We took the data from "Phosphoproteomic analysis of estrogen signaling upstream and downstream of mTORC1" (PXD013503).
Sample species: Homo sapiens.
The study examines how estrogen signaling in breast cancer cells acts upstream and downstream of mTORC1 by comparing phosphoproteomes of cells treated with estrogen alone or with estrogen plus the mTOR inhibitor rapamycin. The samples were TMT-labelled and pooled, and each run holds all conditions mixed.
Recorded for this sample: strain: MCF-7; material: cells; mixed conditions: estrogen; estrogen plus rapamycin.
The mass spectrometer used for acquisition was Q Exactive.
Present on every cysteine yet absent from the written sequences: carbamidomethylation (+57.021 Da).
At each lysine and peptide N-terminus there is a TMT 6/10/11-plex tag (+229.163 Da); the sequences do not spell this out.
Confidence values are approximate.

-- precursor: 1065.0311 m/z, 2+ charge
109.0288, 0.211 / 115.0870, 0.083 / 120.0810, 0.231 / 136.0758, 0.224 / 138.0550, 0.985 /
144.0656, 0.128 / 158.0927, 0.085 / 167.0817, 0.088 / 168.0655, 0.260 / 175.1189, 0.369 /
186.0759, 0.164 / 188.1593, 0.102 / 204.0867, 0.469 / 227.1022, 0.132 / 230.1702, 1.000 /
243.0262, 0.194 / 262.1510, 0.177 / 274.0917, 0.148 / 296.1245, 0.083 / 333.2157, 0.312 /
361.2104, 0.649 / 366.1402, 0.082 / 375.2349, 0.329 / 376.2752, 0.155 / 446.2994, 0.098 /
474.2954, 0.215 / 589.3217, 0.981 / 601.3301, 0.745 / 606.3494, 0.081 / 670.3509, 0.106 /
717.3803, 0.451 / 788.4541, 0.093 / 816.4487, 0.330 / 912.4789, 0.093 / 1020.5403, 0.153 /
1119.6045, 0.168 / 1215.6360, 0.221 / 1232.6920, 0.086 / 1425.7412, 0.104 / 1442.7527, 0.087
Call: MIDQVFGVLES(ph)PELSR - 0.99
Modifications: phosphorylation on S11
Molecular formula: C88[13C]4H151N21[15N]O31PS
Calculated monoisotopic mass: 2128.0478 Da
Precursor mass error: -0.1 ppm
Intensity explained: 65%
Source protein: Centrosomal protein of 170 kDa protein B (CEP170B, Q9Y4F5)
Protein positions: 587-602
Taxon: Homo sapiens
Measured neutral mass: 2128.048 Da
Interpreted peaks:
mz,ion
175.1189,y1
262.1510,y2
375.2349,y3
601.3301,y5
361.2104,b1
474.2954,b2
589.3217,b3
717.3803,b4
816.4487,b5
1020.5403,b7
1119.6045,b8
1232.6920,b9
158.0927,y1-NH3
670.3509,y6-H3PO4
912.4789,y8-H3PO4
1442.7527,y13-H3PO4
333.2157,a1
446.2994,a2
788.4541,a5
227.1022,internal-PE
120.0810,immonium F
230.1702,intact tag